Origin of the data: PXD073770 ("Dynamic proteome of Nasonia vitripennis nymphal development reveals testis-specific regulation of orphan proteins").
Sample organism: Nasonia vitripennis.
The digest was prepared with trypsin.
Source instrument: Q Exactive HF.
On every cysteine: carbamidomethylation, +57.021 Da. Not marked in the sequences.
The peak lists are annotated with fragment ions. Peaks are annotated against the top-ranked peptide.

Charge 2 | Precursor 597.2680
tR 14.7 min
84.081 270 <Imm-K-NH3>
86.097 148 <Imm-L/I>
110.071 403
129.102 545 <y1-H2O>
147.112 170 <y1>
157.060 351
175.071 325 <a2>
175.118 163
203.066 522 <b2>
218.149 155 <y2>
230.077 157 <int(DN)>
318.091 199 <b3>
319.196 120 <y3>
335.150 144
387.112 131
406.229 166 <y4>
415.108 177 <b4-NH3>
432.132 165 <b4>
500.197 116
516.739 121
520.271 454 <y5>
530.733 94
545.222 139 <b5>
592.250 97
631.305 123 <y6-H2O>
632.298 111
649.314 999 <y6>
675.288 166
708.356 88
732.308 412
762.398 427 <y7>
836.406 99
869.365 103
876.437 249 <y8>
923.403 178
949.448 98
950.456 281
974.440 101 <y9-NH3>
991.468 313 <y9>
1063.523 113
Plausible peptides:
  SDDNLENSTAK (0.99)
Elemental formula: C46H76N14O23; Precursor mass error: +0.6 ppm; Intensity explained: 64%; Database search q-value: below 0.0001
Likely also present: RTEFTCQHGPNECR [z=3] - 175.12 y1, 335.15 y2, 675.29 y5, 732.31 y6, 869.37 y7, 923.40 b7